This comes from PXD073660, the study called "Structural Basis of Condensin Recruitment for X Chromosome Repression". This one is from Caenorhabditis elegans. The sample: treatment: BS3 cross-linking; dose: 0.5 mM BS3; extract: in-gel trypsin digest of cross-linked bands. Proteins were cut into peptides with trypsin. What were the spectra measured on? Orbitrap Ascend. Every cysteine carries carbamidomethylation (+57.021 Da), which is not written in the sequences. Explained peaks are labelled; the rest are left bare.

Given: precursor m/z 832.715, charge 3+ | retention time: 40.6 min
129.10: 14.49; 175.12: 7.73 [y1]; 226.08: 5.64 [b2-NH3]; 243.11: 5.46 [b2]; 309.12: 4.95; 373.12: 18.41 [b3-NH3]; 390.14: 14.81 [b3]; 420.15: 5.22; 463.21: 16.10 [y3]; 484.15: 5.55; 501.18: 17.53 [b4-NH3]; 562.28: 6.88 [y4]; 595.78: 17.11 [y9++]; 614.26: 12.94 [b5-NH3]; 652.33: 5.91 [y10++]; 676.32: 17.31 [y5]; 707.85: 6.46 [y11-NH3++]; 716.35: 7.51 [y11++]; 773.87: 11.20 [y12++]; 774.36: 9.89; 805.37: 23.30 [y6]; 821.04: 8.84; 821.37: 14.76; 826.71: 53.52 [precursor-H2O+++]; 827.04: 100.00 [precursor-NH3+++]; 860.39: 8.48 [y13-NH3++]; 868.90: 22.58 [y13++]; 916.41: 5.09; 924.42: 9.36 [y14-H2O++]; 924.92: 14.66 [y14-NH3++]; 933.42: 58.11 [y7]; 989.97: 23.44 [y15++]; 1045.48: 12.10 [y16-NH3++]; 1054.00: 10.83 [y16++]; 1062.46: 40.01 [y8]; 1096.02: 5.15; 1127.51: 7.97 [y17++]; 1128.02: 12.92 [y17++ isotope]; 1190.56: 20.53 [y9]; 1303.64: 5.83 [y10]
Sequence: QNM(+15.99)QLEW(+3.99)DQLKEQENVCQR (probable, 90%)
Theoretical neutral mass: 2495.1169 Da
Matched intensity: 89%
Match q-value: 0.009
Protein's organism: Caenorhabditis elegans
Precursor neutral mass: 2495.123 Da
Order not fixed by the main ion series: Q1-N2, L5-E6, C17-Q18